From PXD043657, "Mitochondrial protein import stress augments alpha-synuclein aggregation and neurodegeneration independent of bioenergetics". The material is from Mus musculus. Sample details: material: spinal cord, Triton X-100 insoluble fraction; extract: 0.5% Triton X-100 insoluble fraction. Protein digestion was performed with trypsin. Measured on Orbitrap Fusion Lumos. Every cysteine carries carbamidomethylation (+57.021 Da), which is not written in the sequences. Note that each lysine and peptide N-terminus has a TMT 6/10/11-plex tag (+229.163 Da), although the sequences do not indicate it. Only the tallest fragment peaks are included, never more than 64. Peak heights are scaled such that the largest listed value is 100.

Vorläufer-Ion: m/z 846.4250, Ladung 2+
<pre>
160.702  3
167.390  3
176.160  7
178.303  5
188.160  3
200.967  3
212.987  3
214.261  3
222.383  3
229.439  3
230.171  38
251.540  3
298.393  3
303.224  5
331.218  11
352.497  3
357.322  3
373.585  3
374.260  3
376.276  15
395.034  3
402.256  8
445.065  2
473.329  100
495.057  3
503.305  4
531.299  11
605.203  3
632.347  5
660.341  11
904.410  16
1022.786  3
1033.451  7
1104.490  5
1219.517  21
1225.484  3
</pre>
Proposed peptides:
1) TAEEEDEADPK (prob. 0.99)
Chemical formula: C65[13C]8H116N14[15N]2O29
Calculated mass: 1690.8303 Da
Backbone bonds with an ion: 9 of 10
From protein: Parathymosin (Ptms, Q9D0J8)
Measured neutral mass: 1690.835 Da
Order not fixed by the main ion series: E5-D6
Fragment matches:
ion	m/z
tag ion	230.171
a1	303.224
b1	331.218
a2	374.260
y1	376.276
b2	402.256
y2	473.329
a3	503.305
b3	531.299
a4	632.347
b4	660.341
b6	904.410
b7	1033.451
b8	1104.490
b9	1219.517